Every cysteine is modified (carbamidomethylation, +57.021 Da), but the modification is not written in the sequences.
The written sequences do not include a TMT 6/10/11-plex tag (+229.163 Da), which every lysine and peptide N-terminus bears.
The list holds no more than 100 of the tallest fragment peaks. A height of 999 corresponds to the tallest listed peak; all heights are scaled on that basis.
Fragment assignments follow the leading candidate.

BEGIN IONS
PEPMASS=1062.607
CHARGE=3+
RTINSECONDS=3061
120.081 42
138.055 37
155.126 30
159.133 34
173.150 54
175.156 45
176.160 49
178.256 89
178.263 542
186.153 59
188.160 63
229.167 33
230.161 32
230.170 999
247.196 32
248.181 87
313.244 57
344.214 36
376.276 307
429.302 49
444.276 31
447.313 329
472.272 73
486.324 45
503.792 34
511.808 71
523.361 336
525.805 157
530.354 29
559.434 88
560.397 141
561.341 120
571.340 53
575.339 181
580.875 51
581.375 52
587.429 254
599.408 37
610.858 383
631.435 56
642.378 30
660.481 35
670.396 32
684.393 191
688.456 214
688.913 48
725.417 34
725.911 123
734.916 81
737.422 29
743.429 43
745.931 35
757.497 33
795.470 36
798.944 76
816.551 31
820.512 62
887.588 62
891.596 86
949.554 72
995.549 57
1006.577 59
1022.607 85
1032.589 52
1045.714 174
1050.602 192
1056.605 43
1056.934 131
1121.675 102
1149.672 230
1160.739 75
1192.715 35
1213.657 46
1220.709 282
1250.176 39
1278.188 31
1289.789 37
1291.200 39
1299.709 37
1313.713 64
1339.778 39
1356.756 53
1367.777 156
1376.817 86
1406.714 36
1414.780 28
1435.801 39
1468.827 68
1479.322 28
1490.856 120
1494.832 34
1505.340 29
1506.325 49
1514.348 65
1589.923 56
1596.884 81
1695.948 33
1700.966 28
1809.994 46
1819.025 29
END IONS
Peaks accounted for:
120.081,imm. F
230.170,tag ion
376.276,y1+
429.302,y2-H2O+
447.313,y2+
486.324,int. KGA
523.361,y6++
525.805,b5++
559.434,a1+
560.397,y3+
575.339,b6++
580.875,y7++
581.375,y7++ isotope
587.429,b1+
599.408,int. KGAL
610.858,b7++
631.435,y4+
660.481,a2+
684.393,b8++
688.456,y5+
688.913,y9++
725.911,b9-H2O++
734.916,b9++
737.422,y10-NH3++
745.931,y10++
795.470,y11++
798.944,b10++
820.512,a3+
949.554,b4+
1022.607,a5+
1032.589,b5-H2O+
1045.714,y6+
1050.602,b5+
1056.605,parent-H2O+++
1056.934,parent-NH3+++
1121.675,a6+
1149.672,b6+
1160.739,y7+
1192.715,a7+
1220.709,b7+
1278.188,b17++
1289.789,y8+
1291.200,y20-H2O++
1313.713,b18++
1339.778,a8+
1367.777,b8+
1376.817,y9+
1468.827,b9+
1490.856,y10+
1589.923,y11+
1596.884,b10+
1695.948,b11+
1700.966,y12-NH3+
1809.994,b12+
1819.025,y13+
Call: KTCTTVAFTQVNSEDKGALAK
Conf.: 99%
Competing matches: n/a
Theoretical neutral mass: 3184.7937 Da; Bonds covered: 18 of 20

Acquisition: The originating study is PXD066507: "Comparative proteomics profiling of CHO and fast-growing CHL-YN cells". The specimen is from Cricetulus griseus. Recorded for this sample: tmt channels: CHO-K1-IgG cells, CHL-YN-IgG cells, lung tissue (triplicates); fraction: 24. Proteolysis: trypsin. Instrument: Orbitrap Fusion Lumos; fragmentation: HCD.